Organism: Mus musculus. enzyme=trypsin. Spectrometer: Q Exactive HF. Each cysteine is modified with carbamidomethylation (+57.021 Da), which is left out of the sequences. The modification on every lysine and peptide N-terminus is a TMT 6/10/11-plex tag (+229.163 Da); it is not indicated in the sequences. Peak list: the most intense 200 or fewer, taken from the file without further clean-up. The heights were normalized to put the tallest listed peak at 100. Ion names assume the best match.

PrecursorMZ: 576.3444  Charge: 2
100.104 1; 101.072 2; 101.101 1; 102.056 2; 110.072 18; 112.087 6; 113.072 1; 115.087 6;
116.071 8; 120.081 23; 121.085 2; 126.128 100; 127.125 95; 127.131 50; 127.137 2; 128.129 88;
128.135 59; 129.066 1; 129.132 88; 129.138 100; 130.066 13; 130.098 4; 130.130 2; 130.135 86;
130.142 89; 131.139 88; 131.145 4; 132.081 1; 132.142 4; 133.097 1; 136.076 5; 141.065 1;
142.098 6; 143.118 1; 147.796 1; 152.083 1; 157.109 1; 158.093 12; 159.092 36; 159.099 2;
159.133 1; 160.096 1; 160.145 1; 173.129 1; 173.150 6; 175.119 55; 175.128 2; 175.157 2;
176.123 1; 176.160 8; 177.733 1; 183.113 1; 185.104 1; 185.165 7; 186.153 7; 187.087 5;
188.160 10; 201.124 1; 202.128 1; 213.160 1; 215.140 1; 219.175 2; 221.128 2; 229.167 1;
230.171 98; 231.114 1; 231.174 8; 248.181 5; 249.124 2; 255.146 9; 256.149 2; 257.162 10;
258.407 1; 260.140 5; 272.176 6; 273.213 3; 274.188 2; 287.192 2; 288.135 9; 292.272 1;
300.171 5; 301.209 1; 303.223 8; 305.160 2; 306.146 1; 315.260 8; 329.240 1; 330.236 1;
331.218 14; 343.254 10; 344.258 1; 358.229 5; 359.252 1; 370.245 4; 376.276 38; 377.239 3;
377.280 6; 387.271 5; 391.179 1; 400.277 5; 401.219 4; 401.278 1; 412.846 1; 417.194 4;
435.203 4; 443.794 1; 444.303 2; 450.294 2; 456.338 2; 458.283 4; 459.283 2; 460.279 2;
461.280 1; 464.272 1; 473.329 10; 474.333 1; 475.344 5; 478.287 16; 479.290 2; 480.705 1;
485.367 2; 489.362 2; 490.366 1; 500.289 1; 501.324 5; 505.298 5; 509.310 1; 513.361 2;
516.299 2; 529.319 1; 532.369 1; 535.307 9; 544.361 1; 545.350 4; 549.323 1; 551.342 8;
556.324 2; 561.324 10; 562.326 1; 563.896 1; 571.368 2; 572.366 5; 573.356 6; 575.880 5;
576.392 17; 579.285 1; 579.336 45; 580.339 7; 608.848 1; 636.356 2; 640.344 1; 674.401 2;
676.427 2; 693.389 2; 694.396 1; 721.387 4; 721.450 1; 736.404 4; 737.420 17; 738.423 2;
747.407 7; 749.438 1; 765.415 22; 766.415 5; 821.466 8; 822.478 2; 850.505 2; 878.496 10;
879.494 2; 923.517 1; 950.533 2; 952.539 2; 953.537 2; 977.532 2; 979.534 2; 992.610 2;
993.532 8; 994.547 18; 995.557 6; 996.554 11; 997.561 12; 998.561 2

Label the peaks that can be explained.
129.14 -> reporter ion; 126.13 -> reporter ion; 230.17 -> tag ion; 127.13 -> reporter ion; 130.14 -> reporter ion; 129.13 -> reporter ion; 131.14 -> reporter ion; 128.13 -> reporter ion; 130.14 -> reporter ion; 128.14 -> reporter ion; 175.12 -> y1; 127.13 -> reporter ion; 579.34 -> b3; 159.09 -> W immonium; 120.08 -> F immonium; 765.42 -> b4; 737.42 -> a4; 478.29 -> b2; 331.22 -> b1; 158.09 -> y1-NH3; 257.16 -> y2-NH3; 878.50 -> b5; 561.32 -> b3-H2O; 231.17 -> tag ion M+1; 551.34 -> a3; 303.22 -> a1; 821.47 -> y6; 747.41 -> b4-H2O; 580.34 -> b3 M+1; 112.09 -> R-NH3 immonium; 573.36 -> y4; 766.42 -> b4 M+1; 387.27 -> y3; 131.15 -> reporter ion; 435.20 -> int(FTW); 132.14 -> reporter ion M+1; 417.19 -> int(FTW-H2O); 370.25 -> y3-NH3; 401.22 -> int(TWL); 450.29 -> a2; 274.19 -> y2; 556.32 -> y4-NH3; 674.40 -> y5; 850.51 -> a5; 127.14 -> reporter ion; 130.13 -> reporter ion; 738.42 -> a4 M+1; 879.49 -> b5 M+1; 121.09 -> F immonium M+1; 479.29 -> b2 M+1; 460.28 -> b2-H2O; 562.33 -> b3-H2O M+1; 176.12 -> y1 M+1; 500.29 -> int(TWLV); 157.11 -> y1-H2O; 160.10 -> W immonium M+1

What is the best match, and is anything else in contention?
TFTWLVR
ID confidence: confident